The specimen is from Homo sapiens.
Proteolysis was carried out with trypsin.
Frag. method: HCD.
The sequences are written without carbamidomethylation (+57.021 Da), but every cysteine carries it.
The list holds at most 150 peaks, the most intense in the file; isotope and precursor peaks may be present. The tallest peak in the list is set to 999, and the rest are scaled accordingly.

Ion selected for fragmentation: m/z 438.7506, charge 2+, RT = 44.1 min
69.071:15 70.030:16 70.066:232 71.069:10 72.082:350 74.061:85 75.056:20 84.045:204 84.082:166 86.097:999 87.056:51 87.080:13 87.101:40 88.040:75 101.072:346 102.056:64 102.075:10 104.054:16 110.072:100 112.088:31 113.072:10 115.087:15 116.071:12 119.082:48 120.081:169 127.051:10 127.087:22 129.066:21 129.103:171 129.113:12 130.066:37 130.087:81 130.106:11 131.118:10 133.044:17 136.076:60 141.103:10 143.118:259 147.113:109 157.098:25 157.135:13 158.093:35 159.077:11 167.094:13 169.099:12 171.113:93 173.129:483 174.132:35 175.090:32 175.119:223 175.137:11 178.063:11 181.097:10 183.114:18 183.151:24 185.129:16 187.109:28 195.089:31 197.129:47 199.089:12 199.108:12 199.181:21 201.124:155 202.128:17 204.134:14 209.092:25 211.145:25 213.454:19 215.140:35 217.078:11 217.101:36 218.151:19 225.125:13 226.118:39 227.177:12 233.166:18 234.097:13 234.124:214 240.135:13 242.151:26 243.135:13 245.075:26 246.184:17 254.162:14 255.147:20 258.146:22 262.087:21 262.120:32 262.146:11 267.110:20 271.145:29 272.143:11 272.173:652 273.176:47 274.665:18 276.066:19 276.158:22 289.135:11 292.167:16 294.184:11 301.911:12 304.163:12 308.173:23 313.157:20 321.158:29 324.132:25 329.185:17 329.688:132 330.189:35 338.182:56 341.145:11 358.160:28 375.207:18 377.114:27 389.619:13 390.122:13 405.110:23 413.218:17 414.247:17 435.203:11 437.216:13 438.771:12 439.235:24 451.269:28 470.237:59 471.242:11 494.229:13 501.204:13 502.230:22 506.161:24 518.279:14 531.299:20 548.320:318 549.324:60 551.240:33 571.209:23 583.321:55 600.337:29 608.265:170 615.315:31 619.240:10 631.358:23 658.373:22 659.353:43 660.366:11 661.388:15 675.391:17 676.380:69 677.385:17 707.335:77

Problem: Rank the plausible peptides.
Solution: SLQPLYR
Match probability: 0.98

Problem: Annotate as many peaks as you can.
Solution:
immonium P	70.07
immonium P isotope	71.07
immonium Q-NH3	84.05
immonium L/I	86.10
immonium L/I isotope	87.10
immonium Q	101.07
immonium Q isotope	102.08
immonium R-NH3	112.09
immonium R	129.11
immonium Y	136.08
y1-NH3	158.09
a2	173.13
a2 isotope	174.13
y1	175.12
a2 2nd isotope	175.14
b2-H2O	183.11
b2	201.12
b2 isotope	202.13
y4++	274.67
y2-NH3	321.16
b3	329.19
y2	338.18
y3	451.27
y4-NH3	531.30
y4	548.32
y4 isotope	549.32
y5-NH3	659.35
y5	676.38
y5 isotope	677.39

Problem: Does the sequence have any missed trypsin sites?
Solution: Zero missed sites.